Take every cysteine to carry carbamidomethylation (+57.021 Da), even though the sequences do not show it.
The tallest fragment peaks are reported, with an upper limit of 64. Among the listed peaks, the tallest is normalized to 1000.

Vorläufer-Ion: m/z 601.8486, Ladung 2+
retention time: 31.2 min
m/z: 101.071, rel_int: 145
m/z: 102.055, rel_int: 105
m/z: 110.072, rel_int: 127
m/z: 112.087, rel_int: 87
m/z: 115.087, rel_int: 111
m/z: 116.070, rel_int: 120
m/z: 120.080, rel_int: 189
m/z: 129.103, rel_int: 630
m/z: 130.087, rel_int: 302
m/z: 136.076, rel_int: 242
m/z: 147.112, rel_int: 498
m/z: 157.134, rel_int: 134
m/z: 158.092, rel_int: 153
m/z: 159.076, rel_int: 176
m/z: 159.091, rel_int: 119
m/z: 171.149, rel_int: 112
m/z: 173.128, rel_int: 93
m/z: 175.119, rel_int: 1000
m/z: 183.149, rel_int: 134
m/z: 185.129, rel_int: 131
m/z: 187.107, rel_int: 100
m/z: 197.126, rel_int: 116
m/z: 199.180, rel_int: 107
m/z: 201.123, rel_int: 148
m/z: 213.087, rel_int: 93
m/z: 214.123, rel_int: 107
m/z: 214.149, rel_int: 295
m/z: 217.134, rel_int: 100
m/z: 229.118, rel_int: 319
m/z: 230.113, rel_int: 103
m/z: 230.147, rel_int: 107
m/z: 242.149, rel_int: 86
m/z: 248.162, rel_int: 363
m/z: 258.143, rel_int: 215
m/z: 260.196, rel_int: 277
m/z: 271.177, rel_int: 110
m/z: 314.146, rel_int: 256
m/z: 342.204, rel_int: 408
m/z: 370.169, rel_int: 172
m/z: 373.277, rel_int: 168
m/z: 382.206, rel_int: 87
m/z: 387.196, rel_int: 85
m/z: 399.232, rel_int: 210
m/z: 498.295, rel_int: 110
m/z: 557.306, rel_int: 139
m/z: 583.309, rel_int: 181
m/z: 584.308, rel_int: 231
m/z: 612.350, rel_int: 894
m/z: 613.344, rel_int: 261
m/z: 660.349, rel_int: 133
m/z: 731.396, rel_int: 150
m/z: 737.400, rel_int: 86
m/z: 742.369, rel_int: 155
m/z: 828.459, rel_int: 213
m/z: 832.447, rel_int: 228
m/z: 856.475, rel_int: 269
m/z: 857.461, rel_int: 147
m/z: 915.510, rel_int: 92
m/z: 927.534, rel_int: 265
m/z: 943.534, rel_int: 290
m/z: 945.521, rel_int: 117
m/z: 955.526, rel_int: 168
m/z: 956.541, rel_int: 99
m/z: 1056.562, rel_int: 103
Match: RIEVNPFVTK - secure
PTMs: none
Monoisotopic mass: 1201.6819 Da
Intensity explained: 35%
Backbone bonds with an ion: 6 of 9
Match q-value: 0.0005
Organism: Mycobacterium tuberculosis
Precursor neutral mass: 1201.683 Da
Order not fixed by the main ion series: R1-E3, P6-F7
Fragment annotation: 102.055 [immonium E]; 112.087 [immonium R-NH3]; 120.080 [immonium F]; 129.103 [y1-H2O]; 130.087 [y1-NH3]; 147.112 [y1]; 230.147 [y2-H2O]; 248.162 [y2]; 382.206 [b3-NH3]; 399.232 [b3]; 498.295 [b4]; 612.350 [b5]; 856.475 [b7]; 915.510 [y8-H2O]; 927.534 [a8]; 955.526 [b8]; 1056.562 [b9]

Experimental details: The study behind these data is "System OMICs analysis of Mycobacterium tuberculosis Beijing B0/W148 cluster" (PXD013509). Sampled organism(s): Mycobacterium tuberculosis. Proteogenomic and multi-omics characterisation of Mycobacterium tuberculosis strain RUS_B0, a representative of the Beijing B0/W148 cluster, compared with reference strain H37Rv. Label-free proteomics of cultured cells was combined with genome and RNA-seq data to find expression differences, correct gene start sites and identify new genes; the H37Rv proteome came from a separate dataset. Sample conditions: material: cells; medium: Middlebrook 7H9 with OADC; extract: whole-cell lysate, in-gel trypsin digest. Cleaved with trypsin. The data come from Q Exactive.